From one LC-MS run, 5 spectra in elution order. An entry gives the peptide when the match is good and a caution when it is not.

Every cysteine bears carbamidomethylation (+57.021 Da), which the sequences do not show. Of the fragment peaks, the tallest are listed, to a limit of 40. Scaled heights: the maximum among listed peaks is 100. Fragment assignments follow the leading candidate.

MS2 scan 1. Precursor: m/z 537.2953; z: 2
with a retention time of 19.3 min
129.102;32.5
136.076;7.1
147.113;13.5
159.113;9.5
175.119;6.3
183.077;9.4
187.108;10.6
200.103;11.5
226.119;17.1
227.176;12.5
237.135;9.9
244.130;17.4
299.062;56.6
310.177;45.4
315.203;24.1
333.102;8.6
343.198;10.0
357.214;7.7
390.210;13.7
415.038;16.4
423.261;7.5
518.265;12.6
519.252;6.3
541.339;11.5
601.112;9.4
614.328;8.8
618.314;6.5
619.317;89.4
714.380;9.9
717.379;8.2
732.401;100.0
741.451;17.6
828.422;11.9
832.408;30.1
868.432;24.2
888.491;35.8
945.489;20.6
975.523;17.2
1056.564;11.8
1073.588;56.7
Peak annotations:
prec 1073.588
y_1-H2O 129.102
a_3 315.203
y_8 945.489
y_1 147.113
y_7-H2O 828.422
b_5 541.339
b_3 343.198
y_6-NH3 714.380
Assignment: KVN[+0.9840]VVEQEK
Confidence: 0.55

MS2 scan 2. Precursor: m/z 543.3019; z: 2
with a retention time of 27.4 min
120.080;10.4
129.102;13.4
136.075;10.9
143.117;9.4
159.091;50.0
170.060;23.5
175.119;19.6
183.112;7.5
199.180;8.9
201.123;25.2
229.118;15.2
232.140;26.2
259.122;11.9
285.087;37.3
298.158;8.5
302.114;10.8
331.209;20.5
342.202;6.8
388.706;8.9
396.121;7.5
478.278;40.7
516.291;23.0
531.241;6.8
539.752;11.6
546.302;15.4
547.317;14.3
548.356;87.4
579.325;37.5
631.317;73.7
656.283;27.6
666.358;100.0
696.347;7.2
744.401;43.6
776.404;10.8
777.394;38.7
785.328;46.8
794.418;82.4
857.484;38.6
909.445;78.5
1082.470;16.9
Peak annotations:
y_5 631.317
y_6 744.401
y_7 857.484
a_2 201.123
y_4 516.291
y_1 175.119
b_2 229.118
b_3 342.202
Assignment: EVLIN[+0.9840]NINR
Confidence: 0.95
Formula: C46H80N14O16; Residues the ladder does not order: E1-V2, N6-N8

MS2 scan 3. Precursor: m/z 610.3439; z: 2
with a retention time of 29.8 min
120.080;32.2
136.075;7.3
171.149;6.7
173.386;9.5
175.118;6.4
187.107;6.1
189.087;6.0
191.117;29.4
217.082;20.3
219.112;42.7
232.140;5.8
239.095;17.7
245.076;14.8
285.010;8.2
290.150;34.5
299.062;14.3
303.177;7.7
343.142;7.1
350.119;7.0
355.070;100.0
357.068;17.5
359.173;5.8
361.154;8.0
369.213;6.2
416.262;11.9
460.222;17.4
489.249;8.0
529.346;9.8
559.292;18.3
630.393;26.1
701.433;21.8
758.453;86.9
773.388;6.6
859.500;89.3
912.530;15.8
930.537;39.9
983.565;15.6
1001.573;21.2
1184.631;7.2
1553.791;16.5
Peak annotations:
y_9 859.500
y_8 758.453
b_2 219.112
y_10 930.537
b_3 290.150
immonium F 120.080
a_2 191.117
y_6 630.393
y_7 701.433
y_11 1001.573
y_10-H2O 912.530
y_11-H2O 983.565
y_4 416.262
y_5 529.346
y_3 303.177
y_1 175.118
y_2 232.140
Assignment: FAAATGATLIAGR
Confidence: 0.75

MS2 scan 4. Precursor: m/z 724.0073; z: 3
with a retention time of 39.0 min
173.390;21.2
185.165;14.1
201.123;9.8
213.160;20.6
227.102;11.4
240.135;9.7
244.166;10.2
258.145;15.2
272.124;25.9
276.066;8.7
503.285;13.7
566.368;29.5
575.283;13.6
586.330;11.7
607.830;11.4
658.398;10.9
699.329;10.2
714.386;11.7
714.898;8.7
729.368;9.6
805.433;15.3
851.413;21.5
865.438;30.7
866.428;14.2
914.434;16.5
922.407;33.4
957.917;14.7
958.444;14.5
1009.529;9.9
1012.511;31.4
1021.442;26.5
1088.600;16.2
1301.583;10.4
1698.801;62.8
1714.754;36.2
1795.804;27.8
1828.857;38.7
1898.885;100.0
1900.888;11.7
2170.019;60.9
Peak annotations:
y_17 1898.885
y_15 1698.801
y_9 1012.511
y_8 865.438
b_17 1795.804
b_10 1021.442
b_3 272.124
y_16^2 914.434
y_2-H2O 258.145
y_5 503.285
y_10^2 575.283
Assignment: GDVAEGDLIEHFSQFGAVEK + a sodium ion in place of a proton (+21.982 Da) (site open)
Confidence: 0.40

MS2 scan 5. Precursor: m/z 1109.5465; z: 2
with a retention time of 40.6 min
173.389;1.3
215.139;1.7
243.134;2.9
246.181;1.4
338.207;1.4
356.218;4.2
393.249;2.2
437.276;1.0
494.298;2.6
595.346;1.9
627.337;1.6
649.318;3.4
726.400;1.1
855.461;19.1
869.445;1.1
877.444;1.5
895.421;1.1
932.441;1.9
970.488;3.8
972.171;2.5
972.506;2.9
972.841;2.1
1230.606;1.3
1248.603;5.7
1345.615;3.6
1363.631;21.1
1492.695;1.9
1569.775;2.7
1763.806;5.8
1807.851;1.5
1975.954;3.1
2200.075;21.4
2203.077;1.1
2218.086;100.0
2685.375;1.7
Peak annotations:
prec 2218.086
b_13 1363.631
y_7 855.461
y_16 1763.806
b_12 1248.603
b_3 356.218
y_8 970.488
b_13-H2O 1345.615
y_18 1975.954
b_2 243.134
y_4 494.298
y_3 393.249
y_13 1492.695
y_5 595.346
a_2 215.139
b_6 627.337
b_17-H2O 1807.851
b_3-H2O 338.207
y_2 246.181
b_12-H2O 1230.606
b_7 726.400
b_4-H2O 437.276
Assignment: EILVGDVGQTVDDPYTTFVK plus a sodium ion in place of a proton (+21.982 Da), site not determined
Confidence: 0.90

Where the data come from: Sample source (organism): Mus musculus. Recorded for this sample: strain: Neuro-2a; material: cells; time: 24 h post transfection; medium: DMEM high glucose with 10% FBS; extract: anti-cofilin-1 immunoprecipitate, trypsin digest. Peptides were produced with trypsin as the protease. The spectra were recorded on Q Exactive HF.